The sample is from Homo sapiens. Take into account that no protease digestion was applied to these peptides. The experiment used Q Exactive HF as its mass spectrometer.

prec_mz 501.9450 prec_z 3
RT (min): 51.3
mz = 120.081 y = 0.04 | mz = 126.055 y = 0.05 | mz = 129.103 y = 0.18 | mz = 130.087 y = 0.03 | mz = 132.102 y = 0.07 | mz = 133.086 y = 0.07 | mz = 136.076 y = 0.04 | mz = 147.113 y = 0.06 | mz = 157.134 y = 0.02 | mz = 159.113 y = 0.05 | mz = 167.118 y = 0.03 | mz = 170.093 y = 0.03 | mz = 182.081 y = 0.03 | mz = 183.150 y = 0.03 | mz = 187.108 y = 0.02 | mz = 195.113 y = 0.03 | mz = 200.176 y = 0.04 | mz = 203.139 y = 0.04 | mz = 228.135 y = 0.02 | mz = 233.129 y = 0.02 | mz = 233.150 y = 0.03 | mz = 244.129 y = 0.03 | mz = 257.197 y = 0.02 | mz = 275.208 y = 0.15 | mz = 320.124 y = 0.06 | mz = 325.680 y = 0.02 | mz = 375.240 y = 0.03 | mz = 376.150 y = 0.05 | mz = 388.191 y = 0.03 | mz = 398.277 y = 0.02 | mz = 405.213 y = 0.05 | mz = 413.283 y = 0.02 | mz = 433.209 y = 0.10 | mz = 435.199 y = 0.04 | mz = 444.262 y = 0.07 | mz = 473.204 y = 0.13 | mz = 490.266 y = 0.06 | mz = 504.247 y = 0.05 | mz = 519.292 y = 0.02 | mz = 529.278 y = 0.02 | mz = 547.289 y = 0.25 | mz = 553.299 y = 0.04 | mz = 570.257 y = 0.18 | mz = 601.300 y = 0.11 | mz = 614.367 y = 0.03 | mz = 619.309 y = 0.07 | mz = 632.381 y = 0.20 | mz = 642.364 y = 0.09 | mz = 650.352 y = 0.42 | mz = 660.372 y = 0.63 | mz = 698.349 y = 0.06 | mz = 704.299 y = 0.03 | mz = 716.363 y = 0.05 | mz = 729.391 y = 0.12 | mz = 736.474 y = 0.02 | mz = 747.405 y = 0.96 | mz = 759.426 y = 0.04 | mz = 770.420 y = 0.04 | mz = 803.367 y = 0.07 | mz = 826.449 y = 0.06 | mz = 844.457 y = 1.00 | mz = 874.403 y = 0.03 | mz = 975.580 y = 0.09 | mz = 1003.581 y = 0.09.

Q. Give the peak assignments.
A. imm. F 120.081 | y_1-H2O+ 129.103 | y_1-NH3+ 130.087 | imm. Y 136.076 | y_1+ 147.113 | int(PP-CO) 167.118 | y_3-NH3++ 187.108 | int(PP) 195.113 | a_2+ 200.176 | int(DK) 244.129 | y_2-H2O+ 257.197 | y_2+ 275.208 | int(FDG) 320.124 | y_5++ 325.680 | b_3+ 375.240 | int(PYD) 376.150 | int(FDGI) 433.209 | int(PPYD) 473.204 | b_4+ 490.266 | int(PYDK) 504.247 | a_5+ 519.292 | b_5-H2O+ 529.278 | b_5+ 547.289 | y_4+ 553.299 | int(PPPYD) 570.257 | int(PPYDK) 601.300 | a_6+ 632.381 | b_6-H2O+ 642.364 | y_5+ 650.352 | b_6+ 660.372 | int(PPPYDK) 698.349 | y_6-H2O+ 729.391 | y_6+ 747.405 | y_7-H2O+ 826.449 | y_7+ 844.457

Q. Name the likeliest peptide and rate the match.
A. {"KVFDGIPPPYDKK": "99%"}

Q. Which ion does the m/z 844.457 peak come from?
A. Peak m/z 844.457 -> y_7+: the last 7 residues (PPPYDKK), charge 1+.

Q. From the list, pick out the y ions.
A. y1, y2, y4, y5, y6 and y7.

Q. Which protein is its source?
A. Large ribosomal subunit protein uL13 (RPL13A, P40429), residues 103 to 115; the same sequence is also encoded elsewhere (other genes: 1).

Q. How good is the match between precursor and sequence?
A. The m/z should be 501.9450 in theory, so the error is -0.1 ppm.